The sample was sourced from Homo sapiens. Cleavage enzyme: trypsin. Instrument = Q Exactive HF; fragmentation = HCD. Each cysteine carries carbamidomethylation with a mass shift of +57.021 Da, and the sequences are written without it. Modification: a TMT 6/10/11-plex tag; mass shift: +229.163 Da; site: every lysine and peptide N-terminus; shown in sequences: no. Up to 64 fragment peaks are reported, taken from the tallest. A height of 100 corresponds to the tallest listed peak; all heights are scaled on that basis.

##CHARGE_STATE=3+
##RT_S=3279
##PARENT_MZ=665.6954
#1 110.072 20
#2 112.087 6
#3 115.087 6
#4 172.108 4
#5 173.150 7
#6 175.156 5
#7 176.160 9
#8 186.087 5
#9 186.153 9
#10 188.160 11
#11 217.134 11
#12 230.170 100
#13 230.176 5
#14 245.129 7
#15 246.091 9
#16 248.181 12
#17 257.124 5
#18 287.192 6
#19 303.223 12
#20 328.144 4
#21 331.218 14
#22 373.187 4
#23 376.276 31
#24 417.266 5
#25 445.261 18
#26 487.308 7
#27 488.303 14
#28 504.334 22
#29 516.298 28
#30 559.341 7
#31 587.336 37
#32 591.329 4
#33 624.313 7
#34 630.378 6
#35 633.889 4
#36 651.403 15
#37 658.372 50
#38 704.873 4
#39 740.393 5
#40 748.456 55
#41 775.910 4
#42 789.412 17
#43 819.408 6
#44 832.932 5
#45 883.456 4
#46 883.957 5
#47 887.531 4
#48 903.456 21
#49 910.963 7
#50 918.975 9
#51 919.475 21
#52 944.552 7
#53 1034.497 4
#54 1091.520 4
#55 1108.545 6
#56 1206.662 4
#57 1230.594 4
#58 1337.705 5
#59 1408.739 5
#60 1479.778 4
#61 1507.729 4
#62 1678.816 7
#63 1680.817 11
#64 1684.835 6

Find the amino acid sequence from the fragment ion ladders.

The precursor m/z of 665.6954 at charge 3+ translates to a neutral mass of 1994.064 Da.

y fragments, read from the C-terminus, starting with one water and one proton (19.018):
y1 376.276: +357.258 = K(+229.16)
y2 504.334: +128.058 = Q
y3 651.403: +147.069 = F
y4 748.456: +97.053 = P
y 1206.662: +458.206 = a stretch that the mass alone does not identify
y 1337.705: +131.043 = M
y 1408.739: +71.034 = A
y 1479.778: +71.039 = A
Whole peptide (MH+) minus the last y ion: 515.29 = a stretch that the mass alone does not identify

Start at 1.007 (a proton) and follow the b series from the N-terminus:
b1 331.218: +330.211 = T with the terminal +229.16
b2 445.261: +114.043 = N
b3 516.298: +71.037 = A
b4 587.336: +71.038 = A
b5 658.372: +71.036 = A
b6 789.412: +131.040 = M
b7 903.456: +114.044 = N
b8 1034.497: +131.041 = M
b9 1091.520: +57.023 = G

Between the cleavages of b 1091.520 and y 748.456, by the precursor mass: 156.10 = R

The matching sequence is TNAAAMNMGRPFQK, which has a calculated mass of 1994.060 Da.

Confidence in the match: 99%
Assignments: 230.170 is cleaved tag; 748.456 is y4; 658.372 is b5; 587.336 is b4; 376.276 is y1; 516.298 is b3; 504.334 is y2; 903.456 is b7; 445.261 is b2; 789.412 is b6; 651.403 is y3; 331.218 is b1; 488.303 is a3; 303.223 is a1; 217.134 is int(PF-CO); 246.091 is int(MN); 487.308 is y2-NH3; 944.552 is y6-NH3; 624.313 is b10++; 559.341 is a4; 245.129 is int(PF); 112.087 is imm R-NH3; 630.378 is a5; 1408.739 is y10; 1337.705 is y9; 186.087 is int(NA); 740.393 is y11++; 417.266 is a2; 832.932 is y13++; 257.124 is int(NAA); 1034.497 is b8; 1206.662 is y8; 373.187 is int(PFQ); 887.531 is y5-NH3; 1091.520 is b9; 1230.594 is b10-NH3; 704.873 is y10++; 1479.778 is y11; 775.910 is y12++